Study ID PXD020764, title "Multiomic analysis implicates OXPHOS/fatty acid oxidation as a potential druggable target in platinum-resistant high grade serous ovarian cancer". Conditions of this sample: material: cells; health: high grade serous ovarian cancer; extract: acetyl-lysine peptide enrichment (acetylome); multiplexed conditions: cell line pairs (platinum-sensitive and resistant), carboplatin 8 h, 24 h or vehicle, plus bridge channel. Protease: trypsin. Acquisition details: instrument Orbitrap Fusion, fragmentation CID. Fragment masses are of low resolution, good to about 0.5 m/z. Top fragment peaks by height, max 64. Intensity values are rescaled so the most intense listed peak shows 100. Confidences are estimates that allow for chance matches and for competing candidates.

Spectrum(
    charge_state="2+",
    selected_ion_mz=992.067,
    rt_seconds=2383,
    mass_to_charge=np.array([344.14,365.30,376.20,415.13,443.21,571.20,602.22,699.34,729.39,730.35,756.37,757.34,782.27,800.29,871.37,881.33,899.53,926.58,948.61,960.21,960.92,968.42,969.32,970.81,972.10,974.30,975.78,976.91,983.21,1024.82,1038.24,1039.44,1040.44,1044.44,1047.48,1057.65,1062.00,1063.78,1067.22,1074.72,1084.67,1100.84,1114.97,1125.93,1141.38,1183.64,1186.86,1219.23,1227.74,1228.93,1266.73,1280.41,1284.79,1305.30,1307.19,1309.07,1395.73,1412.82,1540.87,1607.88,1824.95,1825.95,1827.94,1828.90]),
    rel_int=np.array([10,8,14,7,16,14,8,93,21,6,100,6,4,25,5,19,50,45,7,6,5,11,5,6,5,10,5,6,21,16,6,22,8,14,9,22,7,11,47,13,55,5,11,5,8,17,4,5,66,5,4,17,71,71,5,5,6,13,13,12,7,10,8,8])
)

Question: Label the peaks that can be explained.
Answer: 376.20 y1 +K[+229.1629], 602.22 y3 +PE, 756.37 y5 +GP, 926.58 y6 +K[+42.0106], 1084.67 y8 +SA, 1183.64 y9 +V, 1284.79 y10 +T, 1412.82 y11 +Q, 1540.87 y12 +Q, 344.14 b1 +[+229.1629]-N, 443.21 b2 +V, 571.20 b3 +Q, 800.29 b5 +QT, 899.53 b6 +V, 1057.65 b8 +SA, 1227.74 b9 +K[+42.0106], 1607.88 b13, 1395.73 y11-NH3, 782.27 b5-H2O, 881.33 b6-H2O, 968.42 b7-H2O, 1039.44 b8-H2O, 415.13 a2, 871.37 a6, 699.34 y4 or b4, 983.21 prec-H2O²⁺, 757.34 y5 iso1, 969.32 b7-H2O iso1, 1228.93 b9 iso1

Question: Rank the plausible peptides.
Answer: [+229.1629]-NVQQTVSAK[+42.0106]GPPEK[+229.1629] - 99%